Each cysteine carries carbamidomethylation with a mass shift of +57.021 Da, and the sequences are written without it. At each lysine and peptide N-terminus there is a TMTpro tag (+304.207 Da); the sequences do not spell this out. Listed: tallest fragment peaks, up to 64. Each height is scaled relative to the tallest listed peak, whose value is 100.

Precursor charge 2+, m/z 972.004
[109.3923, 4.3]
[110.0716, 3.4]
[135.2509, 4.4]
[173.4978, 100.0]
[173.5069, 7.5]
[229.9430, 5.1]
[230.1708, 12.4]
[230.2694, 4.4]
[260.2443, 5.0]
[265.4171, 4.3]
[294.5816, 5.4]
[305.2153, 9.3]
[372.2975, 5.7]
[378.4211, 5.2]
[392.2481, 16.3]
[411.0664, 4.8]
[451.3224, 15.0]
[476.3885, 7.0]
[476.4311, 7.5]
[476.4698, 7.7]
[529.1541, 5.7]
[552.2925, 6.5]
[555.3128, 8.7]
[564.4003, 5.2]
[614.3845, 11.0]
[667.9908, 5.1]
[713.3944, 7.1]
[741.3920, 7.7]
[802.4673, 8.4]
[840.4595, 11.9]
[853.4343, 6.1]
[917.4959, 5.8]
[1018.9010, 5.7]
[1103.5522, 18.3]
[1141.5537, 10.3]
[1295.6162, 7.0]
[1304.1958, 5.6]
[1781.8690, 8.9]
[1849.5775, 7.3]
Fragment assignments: 1103.55: y7, 392.25: b1, 451.32: y1, 840.46: b4, 614.38: y2, 1141.55: b7, 305.22: cleaved tag, 555.31: b2, 802.47: y4, 741.39: b3, 713.39: a3, 917.50: y5
Proposed sequence: SYWVGEDSTYK, probability 0.99
PTMs: only the fixed ones | Chemical formula: C77[13C]14H133N15[15N]4O27 | Share of listed intensity explained: 34% | Backbone bonds with an ion: 8 of 10 | Observed mass: 1941.993 Da | Order not fixed by the main ion series: G5-E6, S8-T9

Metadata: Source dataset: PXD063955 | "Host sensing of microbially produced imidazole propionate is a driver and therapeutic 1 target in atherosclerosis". Material from Mus musculus was analysed. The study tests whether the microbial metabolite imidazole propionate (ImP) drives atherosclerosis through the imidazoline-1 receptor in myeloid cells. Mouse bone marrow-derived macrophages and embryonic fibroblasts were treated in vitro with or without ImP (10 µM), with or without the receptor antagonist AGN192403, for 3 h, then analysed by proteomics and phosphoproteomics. enzyme=trypsin. Setup: Orbitrap Fusion, HCD.